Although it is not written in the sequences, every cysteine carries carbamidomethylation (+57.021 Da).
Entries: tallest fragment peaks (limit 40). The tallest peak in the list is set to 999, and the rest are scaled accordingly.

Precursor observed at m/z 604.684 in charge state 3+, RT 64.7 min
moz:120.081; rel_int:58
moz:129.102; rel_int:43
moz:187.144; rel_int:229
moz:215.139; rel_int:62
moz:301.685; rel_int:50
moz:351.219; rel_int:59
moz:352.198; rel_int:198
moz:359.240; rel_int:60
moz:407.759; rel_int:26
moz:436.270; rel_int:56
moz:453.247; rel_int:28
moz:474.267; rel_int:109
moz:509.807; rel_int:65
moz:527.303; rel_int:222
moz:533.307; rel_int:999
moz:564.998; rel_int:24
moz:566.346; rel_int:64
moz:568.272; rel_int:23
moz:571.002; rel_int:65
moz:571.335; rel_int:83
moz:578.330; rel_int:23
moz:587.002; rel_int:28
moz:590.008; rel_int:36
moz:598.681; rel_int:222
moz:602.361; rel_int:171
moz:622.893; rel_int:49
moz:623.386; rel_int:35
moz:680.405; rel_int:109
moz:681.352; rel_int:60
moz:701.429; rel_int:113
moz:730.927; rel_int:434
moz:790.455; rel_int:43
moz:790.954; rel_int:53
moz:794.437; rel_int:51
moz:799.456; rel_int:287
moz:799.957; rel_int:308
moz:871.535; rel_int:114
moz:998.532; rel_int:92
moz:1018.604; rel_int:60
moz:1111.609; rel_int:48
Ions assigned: 533.307 y(14)+++, 730.927 y(13)++, 799.957 y(14)++ 13C, 799.456 y(14)++, 187.144 a(2)+, 598.681 parent-H2O+++, 352.198 b(3)+, 602.361 y(5)+, 871.535 y(8)+, 701.429 y(6)+, 474.267 y(4)+, 680.405 y(12)++, 998.532 b(9)+, 571.335 y(15)+++ 13C, 571.002 y(15)+++, 509.807 y(9)++, 566.346 y(10)++, 215.139 b(2)+, 1018.604 y(9)+, 359.240 y(3)+, 681.352 b(6)+, 351.219 y(6)++, 120.081 imm(F), 436.270 y(8)++, 790.954 y(14)-H2O++ 13C, 794.437 b(7)+, 301.685 y(5)++, 622.893 y(11)++, 1111.609 b(10)+, 790.455 y(14)-H2O++, 453.247 b(4)+, 407.759 y(7)++, 568.272 b(5)+
Candidate peptides:
#1 TLHTDILFGLVKDIAR	confident, 99%
Modified residues: none
Explained intensity: 92%
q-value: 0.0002
Protein: Pre-mRNA-splicing factor ATP-dependent RNA helicase-like protein cdc28 (cdc28, Q10752)
Protein's organism: Schizosaccharomyces pombe
Measured neutral mass: 1811.030 Da
Order not fixed by the main ion series: I14-R16

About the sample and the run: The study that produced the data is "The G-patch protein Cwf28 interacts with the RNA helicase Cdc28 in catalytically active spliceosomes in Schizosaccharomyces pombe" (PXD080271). The sample is from Schizosaccharomyces pombe. Sample conditions: strain: h- cwf28-TAP::KanMX4; genotype: Cwf28 C-terminally TAP-tagged; material: tandem affinity purification eluate from cells; treatment: bait: Cwf28-TAP; medium: YE + 5S, 32 °C; extract: tandem affinity purification, tryptic digest. Digestion was done with trypsin. Instrument: LTQ Orbitrap Elite (fragmentation by HCD).